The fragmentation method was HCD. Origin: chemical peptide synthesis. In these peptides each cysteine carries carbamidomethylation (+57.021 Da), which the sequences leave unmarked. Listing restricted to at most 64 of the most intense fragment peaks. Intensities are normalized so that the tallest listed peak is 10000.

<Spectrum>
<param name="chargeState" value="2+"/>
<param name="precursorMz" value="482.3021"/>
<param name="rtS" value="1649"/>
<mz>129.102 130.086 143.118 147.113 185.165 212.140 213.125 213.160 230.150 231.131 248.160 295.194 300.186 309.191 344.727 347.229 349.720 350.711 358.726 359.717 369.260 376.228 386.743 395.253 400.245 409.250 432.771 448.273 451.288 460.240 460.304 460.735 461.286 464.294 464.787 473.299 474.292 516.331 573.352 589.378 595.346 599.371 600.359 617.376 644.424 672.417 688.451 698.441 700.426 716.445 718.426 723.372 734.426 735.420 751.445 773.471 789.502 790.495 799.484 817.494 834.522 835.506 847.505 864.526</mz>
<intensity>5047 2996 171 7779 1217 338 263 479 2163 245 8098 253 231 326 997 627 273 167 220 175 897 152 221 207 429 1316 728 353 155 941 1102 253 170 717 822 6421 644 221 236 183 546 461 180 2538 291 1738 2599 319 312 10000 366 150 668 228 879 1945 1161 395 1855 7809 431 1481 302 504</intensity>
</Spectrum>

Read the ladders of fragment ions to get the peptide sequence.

The precursor sits at m/z 482.3021 with charge 2+, so the neutral mass is 962.590 Da.

y series, reading in from the C-terminus, initial value water plus a proton (19.018):
y1 147.113: +128.095 = K
y2 248.160: +101.047 = T
y3 347.229: +99.069 = V
y4 448.273: +101.044 = T
y5 595.346: +147.073 = F
y6 751.445: +156.099 = R
y7 864.526: +113.081 = L/I
Whole peptide (MH+) minus the last y ion: 99.07 = V

b series, read from the N-terminus, beginning at a proton (1.007):
b2 213.160: +212.153 = a gap consistent with L/I + V
b3 369.260: +156.100 = R
b4 516.331: +147.071 = F
b5 617.376: +101.045 = T
b6 716.445: +99.069 = V
b7 817.494: +101.049 = T
Last b -> MH+ - H2O (whole peptide): 128.09 = K

The spectrum is assigned to VLRFTVTK, calculated mass 962.591 Da. The ladders do not distinguish L from I.

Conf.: very high, 99%
Interpreted peaks:
mz,ion
129.102,y1-H2O
130.086,y1-NH3
147.113,y1
185.165,a2
213.160,b2
230.150,y2-H2O
231.131,y2-NH3
248.160,y2
300.186,b5-H2O²⁺
309.191,b5²⁺
347.229,y3
349.720,b6-H2O²⁺
358.726,b6²⁺
369.260,b3
376.228,y6²⁺
400.245,b7-H2O²⁺
409.250,b7²⁺
432.771,y7²⁺
448.273,y4
473.299,prec-H2O²⁺
516.331,b4
589.378,a5
595.346,y5
599.371,b5-H2O
617.376,b5
688.451,a6
698.441,b6-H2O
716.445,b6
734.426,y6-NH3
751.445,y6
789.502,a7
799.484,b7-H2O
817.494,b7
847.505,y7-NH3
864.526,y7